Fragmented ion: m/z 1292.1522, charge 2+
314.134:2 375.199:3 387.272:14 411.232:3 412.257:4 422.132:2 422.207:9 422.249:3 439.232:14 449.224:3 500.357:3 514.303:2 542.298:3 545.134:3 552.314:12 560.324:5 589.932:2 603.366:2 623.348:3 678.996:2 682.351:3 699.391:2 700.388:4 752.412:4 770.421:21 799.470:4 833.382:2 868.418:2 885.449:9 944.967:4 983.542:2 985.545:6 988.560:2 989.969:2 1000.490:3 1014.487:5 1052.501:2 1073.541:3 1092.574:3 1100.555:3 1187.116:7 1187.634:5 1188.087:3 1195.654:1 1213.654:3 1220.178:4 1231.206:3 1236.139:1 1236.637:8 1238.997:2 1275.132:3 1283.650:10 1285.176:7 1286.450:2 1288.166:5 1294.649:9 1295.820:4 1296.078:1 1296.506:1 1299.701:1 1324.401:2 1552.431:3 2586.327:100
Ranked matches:
* NPNLIFADEPTSALDGENGQIVIR [confident, 99%]
Modified residues: none
Share of listed intensity explained: 33%
From protein: ABC transporter ATP-binding protein (CCNA_02173, A0A0H3C9Q6)
Observed mass: 2582.290 Da
Labelled peaks:
  387.272 y(3) +VIR
  500.357 y(4) +I
  985.545 y(9)
  1213.654 y(11) +LD
  439.232 b(4)
  552.314 b(5) +I
  770.421 b(7) +FA
  885.449 b(8) +D
  1014.487 b(9) +E
  1195.654 y(11)-H2O
  422.207 b(4)-NH3
  682.351 b(6)-NH3
  752.412 b(7)-H2O
  868.418 b(8)-NH3
  411.232 a(4)
  1283.650 precursor-NH3 2+

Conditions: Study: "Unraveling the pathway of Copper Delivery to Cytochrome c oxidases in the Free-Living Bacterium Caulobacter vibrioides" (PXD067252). Source organism: Caulobacter vibrioides NA1000. Recorded for this sample: strain: NA1000; material: whole cells. The protease used was trypsin. MS instrument: timsTOF Pro.